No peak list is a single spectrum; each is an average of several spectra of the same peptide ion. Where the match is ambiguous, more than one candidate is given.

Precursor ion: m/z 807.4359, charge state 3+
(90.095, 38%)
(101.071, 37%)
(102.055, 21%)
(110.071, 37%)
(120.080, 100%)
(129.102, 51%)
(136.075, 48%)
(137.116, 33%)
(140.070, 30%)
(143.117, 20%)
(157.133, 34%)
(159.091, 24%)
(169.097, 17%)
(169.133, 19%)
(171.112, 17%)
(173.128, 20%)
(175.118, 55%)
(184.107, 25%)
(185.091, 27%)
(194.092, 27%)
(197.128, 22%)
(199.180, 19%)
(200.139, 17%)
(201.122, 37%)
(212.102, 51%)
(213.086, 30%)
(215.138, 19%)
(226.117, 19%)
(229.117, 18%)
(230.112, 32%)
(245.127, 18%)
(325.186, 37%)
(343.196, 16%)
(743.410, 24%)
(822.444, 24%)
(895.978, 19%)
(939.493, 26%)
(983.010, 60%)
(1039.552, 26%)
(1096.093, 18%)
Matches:
- QTLLSSFGTPFERVENALAALR | 90%
Formula: C108H174N30O33 | Monoisotopic mass: 2419.2860 Da | Matched intensity: 56% | Cleavages seen: 7 of 21 | From protein: 3,4-dihydroxy-2-butanone 4-phosphate synthase (ribB, P0A7J0) | Protein positions: 3-24 | Organism: Escherichia coli
What each peak is: 175.118 is y1, 743.410 is y13++, 822.444 is y15++, 895.978 is y16++, 983.010 is y18++, 1039.552 is y19++, 1096.093 is y20++, 230.112 is b2, 343.196 is b3, 212.102 is b2-H2O, 213.086 is b2-NH3, 325.186 is b3-H2O, 101.071 is a1, 173.128 is internal-LS-CO, 197.128 is internal-TL-H2O, 201.122 is internal-LS, 215.138 is internal-TL, 229.117 is internal-VE, 245.127 is internal-PF, 102.055 is immonium E, 120.080 is immonium F

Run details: Species sampled: Escherichia coli. Fragmentation was carried out by HCD.